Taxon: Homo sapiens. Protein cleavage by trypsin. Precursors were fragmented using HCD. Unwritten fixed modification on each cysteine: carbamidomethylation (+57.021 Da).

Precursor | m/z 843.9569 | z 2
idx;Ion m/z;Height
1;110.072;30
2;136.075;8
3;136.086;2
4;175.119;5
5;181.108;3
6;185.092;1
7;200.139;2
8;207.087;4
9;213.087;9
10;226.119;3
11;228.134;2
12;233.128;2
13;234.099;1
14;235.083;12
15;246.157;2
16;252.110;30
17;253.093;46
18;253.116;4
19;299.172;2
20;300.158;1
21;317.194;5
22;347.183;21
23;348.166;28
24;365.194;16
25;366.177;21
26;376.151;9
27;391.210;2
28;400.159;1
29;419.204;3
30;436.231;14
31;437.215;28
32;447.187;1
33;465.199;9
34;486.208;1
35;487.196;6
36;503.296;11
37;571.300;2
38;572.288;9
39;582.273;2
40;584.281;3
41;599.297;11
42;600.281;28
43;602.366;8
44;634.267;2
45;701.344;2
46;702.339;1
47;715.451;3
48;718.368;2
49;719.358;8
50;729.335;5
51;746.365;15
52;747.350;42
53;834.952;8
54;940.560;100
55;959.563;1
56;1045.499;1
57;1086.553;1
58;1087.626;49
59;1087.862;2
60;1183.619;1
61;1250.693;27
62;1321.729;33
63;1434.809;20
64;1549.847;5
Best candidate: HN[Deamidated]IAYFPQIVSVAAR
Estimated confidence: medium
Alternatives: HNIAYFPQIVSVAAR with an M+1 precursor [very low]
The extra dalton could be deamidation or an isotope peak.
Species: Homo sapiens | Observed mass: 1685.899 Da
Labelled peaks under the best match:
mz,ion
110.072,imm(H)
136.075,imm(Y)
175.119,y1
226.119,internal PQ
235.083,b2-H2O
246.157,y2
253.093,b2
300.158,internal N[Deamidated]IA
317.194,y3
348.166,b3-H2O
366.177,b3
419.204,b4-H2O
437.215,b4
503.296,y5
572.288,a5
582.273,b5-H2O
600.281,b5
602.366,y6
715.451,y7
719.358,a6
729.335,b6-H2O
747.350,b6
834.952,prec-H2O^2+
940.560,y9
1087.626,y10
1250.693,y11
1321.729,y12
1434.809,y13
1549.847,y14